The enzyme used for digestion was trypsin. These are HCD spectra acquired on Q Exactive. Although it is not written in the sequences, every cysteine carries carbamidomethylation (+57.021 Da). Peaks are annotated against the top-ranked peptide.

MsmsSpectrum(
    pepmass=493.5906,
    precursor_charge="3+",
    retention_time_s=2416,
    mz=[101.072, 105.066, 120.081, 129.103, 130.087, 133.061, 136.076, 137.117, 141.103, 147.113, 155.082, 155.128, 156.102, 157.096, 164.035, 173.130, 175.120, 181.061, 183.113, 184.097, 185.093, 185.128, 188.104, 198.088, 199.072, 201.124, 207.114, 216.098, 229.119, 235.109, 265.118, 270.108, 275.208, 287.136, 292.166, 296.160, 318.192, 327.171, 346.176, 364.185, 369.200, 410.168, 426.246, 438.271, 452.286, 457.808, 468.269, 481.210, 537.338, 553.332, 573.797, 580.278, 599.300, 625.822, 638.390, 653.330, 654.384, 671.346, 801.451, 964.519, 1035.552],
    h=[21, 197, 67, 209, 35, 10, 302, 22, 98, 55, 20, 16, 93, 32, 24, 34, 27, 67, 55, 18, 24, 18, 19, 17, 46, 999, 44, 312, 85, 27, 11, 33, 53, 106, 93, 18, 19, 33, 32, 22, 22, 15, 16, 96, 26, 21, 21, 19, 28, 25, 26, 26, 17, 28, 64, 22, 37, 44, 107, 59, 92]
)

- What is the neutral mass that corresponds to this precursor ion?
  1477.750 Da, i.e. (m/z − 1.00728) × 3.

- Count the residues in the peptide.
  12 residues.

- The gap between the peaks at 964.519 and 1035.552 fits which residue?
  It works out to 71.033, which fits alanine (A) (residue mass 71.037).

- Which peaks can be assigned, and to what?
    201.124 a2
  216.098 internal SQ
  136.076 Y immonium
  129.103 y1-H2O
  801.451 y6
  287.136 internal SQA
  438.271 y3
  292.166 internal YK
  1035.552 y8
  229.119 b2
  638.390 y5
  964.519 y7
  147.113 y1
  275.208 y2
  207.114 internal AY-CO
  130.087 y1-NH3
  346.176 internal YTV-H2O
  625.822 y10(2+)
  537.338 y4
  235.109 internal AY
  573.797 y9-NH3(2+)
  364.185 internal YTV
  101.072 Q immonium
  188.104 internal SQ-CO
  198.088 internal SQ-H2O
  265.118 internal YT

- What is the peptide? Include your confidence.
  DISQAYYTVYKK
Posterior probability: 0.99
Other candidates: none in contention

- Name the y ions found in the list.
  y1, y2, y3, y4, y5, y6, y7, y8 and y10.

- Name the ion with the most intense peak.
  Peak at m/z 201.124, assigned a2: the first 2 residues (DI), charge 1+, minus CO.